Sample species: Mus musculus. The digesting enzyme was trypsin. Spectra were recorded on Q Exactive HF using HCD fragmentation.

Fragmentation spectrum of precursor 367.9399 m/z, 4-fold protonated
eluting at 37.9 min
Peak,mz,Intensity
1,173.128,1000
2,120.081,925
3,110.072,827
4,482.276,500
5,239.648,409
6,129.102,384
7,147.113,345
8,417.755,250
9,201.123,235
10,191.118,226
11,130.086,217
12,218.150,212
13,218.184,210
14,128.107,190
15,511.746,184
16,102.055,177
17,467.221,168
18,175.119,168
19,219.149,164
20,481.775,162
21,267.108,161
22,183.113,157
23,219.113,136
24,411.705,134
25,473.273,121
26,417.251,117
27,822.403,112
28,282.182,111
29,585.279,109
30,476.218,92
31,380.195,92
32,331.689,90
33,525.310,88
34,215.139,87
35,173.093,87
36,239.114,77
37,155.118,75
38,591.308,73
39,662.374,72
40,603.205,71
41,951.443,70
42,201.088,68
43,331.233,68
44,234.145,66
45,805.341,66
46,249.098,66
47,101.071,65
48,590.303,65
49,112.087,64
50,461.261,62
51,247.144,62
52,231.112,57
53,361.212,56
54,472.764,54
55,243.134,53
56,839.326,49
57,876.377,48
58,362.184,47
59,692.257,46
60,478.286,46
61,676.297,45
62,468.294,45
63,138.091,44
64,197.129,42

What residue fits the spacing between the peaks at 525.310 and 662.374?
The gap equals 137.064 and corresponds to histidine (H), which has a residue mass of 137.059.

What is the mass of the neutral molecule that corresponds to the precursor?
Taking the proton mass 1.00728 off the m/z and then multiplying by 4 gives 1467.730 Da.

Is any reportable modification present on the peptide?
No modification to report.

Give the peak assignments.
y1 +K	147.113
y2 +A	218.150
y3 +L	331.233
y4 +H	468.294
y5 +G	525.310
y6 +H	662.374
y6++	331.689
y8 +GC	822.403
y8++	411.705
y9 +E	951.443
y10++ +A	511.746
y11++ +F	585.279
b2 +VT	201.123
y1-H2O	129.102
y1-NH3	130.086
y9-H2O++	467.221
b2-H2O	183.113
b3-H2O	282.182
a2	173.128
int. AE-CO	173.093
int. FA-CO	191.118
int. AE	201.088
int. FA	219.113
int. VF-CO	219.149
int. VF	247.144
immonium E	102.055
immonium H	110.072
immonium F	120.081

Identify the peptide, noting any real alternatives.
VTVFAEGCHGHLAK [0.99]

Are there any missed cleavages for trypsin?
The peptide contains none.

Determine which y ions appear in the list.
y1, y2, y3, y4, y5, y6, y8, y9, y10 and y11.

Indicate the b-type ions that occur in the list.
b2.

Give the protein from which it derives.
Electron transfer flavoprotein-ubiquinone oxidoreductase, mitochondrial (Etfdh, Q921G7), residues 240 to 253.